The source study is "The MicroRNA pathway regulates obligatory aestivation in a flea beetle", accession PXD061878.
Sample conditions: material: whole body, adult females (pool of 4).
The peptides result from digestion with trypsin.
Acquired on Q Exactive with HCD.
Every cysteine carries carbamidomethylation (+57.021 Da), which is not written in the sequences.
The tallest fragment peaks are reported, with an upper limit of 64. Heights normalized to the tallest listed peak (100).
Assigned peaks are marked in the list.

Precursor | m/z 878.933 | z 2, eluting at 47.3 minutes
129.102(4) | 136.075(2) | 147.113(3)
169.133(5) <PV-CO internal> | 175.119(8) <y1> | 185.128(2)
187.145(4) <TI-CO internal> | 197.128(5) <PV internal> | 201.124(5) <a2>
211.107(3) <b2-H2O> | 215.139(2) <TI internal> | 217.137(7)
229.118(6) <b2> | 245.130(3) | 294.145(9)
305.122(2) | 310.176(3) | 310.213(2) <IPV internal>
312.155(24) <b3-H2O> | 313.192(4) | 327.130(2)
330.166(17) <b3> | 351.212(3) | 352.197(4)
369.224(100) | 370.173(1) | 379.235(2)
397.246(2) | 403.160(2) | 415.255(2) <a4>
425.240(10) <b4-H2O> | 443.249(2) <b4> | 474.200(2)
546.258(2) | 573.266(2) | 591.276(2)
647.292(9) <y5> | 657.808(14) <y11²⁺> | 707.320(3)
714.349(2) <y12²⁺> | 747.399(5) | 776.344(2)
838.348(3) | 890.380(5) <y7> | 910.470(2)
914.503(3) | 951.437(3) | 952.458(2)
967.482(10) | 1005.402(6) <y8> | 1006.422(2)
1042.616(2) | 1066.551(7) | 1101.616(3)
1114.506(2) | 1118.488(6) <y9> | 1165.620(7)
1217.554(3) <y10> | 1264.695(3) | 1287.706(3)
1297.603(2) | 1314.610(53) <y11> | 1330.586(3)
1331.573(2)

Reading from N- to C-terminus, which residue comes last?
R (arginine).

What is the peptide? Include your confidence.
{"EVTIPVIDNEPCNTR": "99%"}

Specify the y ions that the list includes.
y1, y5, y7, y8, y9, y10, y11 and y12.

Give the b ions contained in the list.
b2, b3 and b4.

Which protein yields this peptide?
Peptidase S1 domain-containing protein (PSYICH_LOCUS12986, A0A9P0D011), residues 194 to 208.

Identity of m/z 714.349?
The ion at m/z 714.349 is y12²⁺, corresponding to the last 12 residues (IPVIDNEPCNTR), charge 2+.